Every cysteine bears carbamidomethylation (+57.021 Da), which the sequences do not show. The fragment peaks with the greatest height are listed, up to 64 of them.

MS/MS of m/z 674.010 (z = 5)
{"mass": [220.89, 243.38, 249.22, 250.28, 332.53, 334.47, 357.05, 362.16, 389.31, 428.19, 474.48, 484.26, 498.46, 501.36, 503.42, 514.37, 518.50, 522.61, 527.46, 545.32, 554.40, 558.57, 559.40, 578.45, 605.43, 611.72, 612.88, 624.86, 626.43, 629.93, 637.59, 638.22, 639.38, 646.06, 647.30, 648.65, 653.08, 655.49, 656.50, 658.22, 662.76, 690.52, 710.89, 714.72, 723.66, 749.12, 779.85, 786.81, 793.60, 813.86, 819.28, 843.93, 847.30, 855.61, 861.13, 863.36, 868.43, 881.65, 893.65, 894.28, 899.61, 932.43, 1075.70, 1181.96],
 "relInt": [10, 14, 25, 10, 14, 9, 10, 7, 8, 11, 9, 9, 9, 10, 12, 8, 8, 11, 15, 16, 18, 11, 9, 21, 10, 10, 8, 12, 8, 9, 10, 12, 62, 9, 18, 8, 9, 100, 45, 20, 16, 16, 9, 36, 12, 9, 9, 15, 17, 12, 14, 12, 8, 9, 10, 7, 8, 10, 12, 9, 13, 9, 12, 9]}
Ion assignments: none made
Hits: none found

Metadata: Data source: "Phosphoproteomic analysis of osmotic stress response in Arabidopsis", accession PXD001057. Source species: Arabidopsis thaliana. Experimental condition: strain: Columbia-0; genotype: wild type; time: 10 d growth, 5 min treatment; medium: modified Murashige and Skoog liquid medium with 1% sucrose; extract: soluble fraction, phosphopeptides enriched by TiO2; fraction: SCX fraction 5. The experiment used LTQ Orbitrap as its mass spectrometer. Fragments were measured at unit resolution, so match them within 0.5 m/z.